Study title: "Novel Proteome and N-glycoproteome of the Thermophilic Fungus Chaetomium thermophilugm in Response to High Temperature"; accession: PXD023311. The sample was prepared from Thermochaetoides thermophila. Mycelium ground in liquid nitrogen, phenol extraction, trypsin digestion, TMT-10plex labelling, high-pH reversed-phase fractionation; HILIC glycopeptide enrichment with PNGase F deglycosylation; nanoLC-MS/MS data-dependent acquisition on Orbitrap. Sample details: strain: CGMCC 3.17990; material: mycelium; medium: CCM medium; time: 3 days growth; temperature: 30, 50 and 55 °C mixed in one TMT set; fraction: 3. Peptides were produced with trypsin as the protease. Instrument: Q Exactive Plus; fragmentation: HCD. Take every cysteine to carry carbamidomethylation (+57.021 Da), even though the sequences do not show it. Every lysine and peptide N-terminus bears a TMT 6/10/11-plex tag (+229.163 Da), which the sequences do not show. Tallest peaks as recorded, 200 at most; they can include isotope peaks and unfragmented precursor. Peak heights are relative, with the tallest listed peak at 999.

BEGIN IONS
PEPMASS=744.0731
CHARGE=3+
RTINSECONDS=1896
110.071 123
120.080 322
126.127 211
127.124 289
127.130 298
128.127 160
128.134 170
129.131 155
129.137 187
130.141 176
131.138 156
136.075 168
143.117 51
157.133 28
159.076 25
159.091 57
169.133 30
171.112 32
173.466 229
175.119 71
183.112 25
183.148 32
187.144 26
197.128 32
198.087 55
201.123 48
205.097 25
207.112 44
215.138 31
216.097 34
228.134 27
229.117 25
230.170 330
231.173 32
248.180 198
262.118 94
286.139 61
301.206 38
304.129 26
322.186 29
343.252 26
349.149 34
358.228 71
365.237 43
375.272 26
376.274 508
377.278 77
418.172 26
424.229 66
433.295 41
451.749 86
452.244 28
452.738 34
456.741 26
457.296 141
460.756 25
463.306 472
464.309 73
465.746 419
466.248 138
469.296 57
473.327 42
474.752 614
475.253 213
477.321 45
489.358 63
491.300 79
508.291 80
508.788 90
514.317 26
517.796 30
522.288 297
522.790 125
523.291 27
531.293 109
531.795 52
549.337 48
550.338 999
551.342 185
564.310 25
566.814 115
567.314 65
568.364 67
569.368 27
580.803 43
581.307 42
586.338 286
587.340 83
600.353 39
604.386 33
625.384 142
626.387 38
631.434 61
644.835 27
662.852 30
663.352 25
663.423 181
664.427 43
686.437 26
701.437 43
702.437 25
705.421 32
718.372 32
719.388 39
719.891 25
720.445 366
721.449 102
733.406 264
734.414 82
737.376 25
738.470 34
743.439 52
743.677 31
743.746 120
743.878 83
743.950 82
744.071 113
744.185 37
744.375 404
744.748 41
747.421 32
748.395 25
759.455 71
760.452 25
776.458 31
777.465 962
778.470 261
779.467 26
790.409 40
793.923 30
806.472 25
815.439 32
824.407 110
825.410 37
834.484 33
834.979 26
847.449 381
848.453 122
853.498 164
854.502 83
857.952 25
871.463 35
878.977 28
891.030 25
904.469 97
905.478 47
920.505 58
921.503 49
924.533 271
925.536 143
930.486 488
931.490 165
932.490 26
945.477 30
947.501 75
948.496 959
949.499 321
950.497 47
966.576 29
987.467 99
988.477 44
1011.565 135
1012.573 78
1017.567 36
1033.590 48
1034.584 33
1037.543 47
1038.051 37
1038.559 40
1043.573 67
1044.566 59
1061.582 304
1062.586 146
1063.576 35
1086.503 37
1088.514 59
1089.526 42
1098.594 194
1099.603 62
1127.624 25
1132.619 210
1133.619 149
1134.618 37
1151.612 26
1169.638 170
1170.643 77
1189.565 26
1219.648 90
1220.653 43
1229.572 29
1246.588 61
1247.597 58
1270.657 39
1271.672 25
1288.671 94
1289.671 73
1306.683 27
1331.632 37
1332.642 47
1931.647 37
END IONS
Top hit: QVEFNTIASSFGGLSSK
Reliability: high, 99%
Alternatives: -
Modifications: only the fixed ones | Calculated monoisotopic mass: 2229.2047 Da | Error: -3.2 ppm | Share of listed intensity explained: 63% | Bonds covered: 16 of 16 | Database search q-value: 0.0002 | Taxon: Chaetomium thermophilum | Neutral mass: 2229.197 Da
Peak identities: 550.34 y3, 777.47 y6, 948.50 b6, 376.27 y1, 930.49 b6-H2O, 463.31 y2, 847.45 b5, 720.45 y5, 230.17 whole tag, 120.08 immonium F, 949.50 b6 13C, 1061.58 b7, 127.13 tag reporter, 127.12 tag reporter, 586.34 b3, 924.53 y7, 733.41 b4, 778.47 y6 13C, 126.13 tag reporter, 1132.62 b8, 1098.59 y9, 129.14 tag reporter, 551.34 y3 13C, 663.42 y4, 130.14 tag reporter, 1169.64 y10, 128.13 tag reporter, 931.49 b6-H2O 13C, 128.13 tag reporter, 131.14 tag reporter, 129.13 tag reporter, 1133.62 b8 13C, 1062.59 b7 13C, 925.54 y7 13C, 457.30 b2, 1011.57 y8, 848.45 b5 13C, 744.07 prec 3+, 721.45 y5 13C, 262.12 internal FN, 1288.67 b10-H2O, 1219.65 b9, 587.34 b3 13C, 734.41 b4 13C, 1012.57 y8 13C, 377.28 y1 13C, 1170.64 y10 13C, 464.31 y2 13C, 1289.67 b10-H2O 13C, 358.23 b1, 759.46 y6-H2O, 1043.57 b7-H2O, 1099.60 y9 13C, 920.51 a6, 198.09 internal NT-H2O, 143.12 internal GL-CO, 921.50 a6 13C, 201.12 internal LS, 1033.59 a7, 950.50 b6 13C2, 1220.65 b9 13C, 664.43 y4 13C, 1134.62 b8 13C2, 216.10 internal NT, 349.15 internal SFGG, 171.11 internal GL, 197.13 internal TI-H2O, 231.17 whole tag 13C, 215.14 internal TI, 228.13 internal GGL, 1306.68 b10, 187.14 internal TI-CO, 932.49 b6-H2O 13C2, 779.47 y6 13C2, 159.08 internal AS, 229.12 internal VE, 760.45 y6-H2O 13C, 205.10 internal FG, 183.11 internal LS-H2O